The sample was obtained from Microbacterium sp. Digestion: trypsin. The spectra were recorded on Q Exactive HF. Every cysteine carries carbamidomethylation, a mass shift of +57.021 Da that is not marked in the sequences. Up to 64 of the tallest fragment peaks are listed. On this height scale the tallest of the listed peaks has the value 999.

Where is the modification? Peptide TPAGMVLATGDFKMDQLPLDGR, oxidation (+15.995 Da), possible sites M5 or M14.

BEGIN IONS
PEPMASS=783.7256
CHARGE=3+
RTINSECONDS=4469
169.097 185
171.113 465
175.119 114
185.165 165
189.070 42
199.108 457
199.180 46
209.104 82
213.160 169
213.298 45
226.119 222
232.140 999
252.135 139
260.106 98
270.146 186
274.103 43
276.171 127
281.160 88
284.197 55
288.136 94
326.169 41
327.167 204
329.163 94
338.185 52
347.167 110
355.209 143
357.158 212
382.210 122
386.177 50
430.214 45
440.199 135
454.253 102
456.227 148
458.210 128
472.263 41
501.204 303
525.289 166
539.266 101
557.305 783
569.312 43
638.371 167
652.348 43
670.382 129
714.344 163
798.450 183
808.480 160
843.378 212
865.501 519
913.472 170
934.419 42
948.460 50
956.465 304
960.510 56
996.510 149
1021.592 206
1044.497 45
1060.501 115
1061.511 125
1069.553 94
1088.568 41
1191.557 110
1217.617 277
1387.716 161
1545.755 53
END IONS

Answer: M14 (TPAGMVLATGDFKM[Oxidation]DQLPLDGR). Fits M14, not M5: b5 at 458.210 and y9 at 1060.501.

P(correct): 99%
What each peak is: 175.119: y1; 232.140: y2; 347.167: y3; 557.305: y5; 670.382: y6; 798.450: y7; 913.472: y8; 1060.501: y9; 199.108: b2; 270.146: b3; 327.167: b4; 458.210: b5; 329.163: y3-H2O; 996.510: y9-CH4SO; 252.135: b3-H2O; 440.199: b5-H2O; 539.266: b6-H2O; 652.348: b7-H2O; 171.113: a2; 430.214: a5; 169.097: int(PA); 185.165: int(VL-CO); 189.070: int(GM); 213.160: int(VL); 226.119: int(PAG); 260.106: int(AGM); 274.103: int(TGD); 276.171: int(FK); 284.197: int(VLA); 288.136: int(GMV); 326.169: int(PLD); 357.158: int(PAGM); 456.227: int(PAGMV); 569.312: int(PAGMVL); 1061.511: y9 M+1